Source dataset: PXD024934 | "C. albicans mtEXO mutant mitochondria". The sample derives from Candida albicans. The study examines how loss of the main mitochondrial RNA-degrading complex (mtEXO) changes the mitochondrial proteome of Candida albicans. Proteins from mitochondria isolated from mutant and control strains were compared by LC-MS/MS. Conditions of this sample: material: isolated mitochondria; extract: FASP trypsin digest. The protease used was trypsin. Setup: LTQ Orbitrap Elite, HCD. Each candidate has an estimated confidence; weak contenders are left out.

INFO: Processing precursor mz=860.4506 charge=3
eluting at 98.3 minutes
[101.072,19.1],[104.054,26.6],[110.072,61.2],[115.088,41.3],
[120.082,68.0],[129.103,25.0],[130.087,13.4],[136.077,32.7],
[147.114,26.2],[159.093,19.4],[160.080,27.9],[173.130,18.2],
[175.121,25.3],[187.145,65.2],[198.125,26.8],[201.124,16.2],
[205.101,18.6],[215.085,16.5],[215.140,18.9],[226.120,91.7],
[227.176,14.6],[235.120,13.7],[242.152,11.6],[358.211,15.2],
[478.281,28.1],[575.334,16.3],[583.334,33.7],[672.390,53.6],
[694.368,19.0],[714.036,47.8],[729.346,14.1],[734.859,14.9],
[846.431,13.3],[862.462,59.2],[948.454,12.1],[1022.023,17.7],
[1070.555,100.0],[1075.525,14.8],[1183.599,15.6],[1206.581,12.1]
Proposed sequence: TIPQPPGYIVGTVNDAYVPPPPHK, carrying a sodium ion in place of a proton (+21.982 Da) at an undetermined site
ID confidence: 40%
Other possibilities: nothing close
Observed mass: 2578.330 Da
Explained peaks:
ion	m/z
y1	147.114
y4	478.281
y5	575.334
y6	672.390
y19²⁺	1022.023
y20²⁺	1070.555
b2	215.140
y1-H2O	129.103
y1-NH3	130.087
a2	187.145
imm. Q	101.072
imm. H	110.072
imm. Y	136.077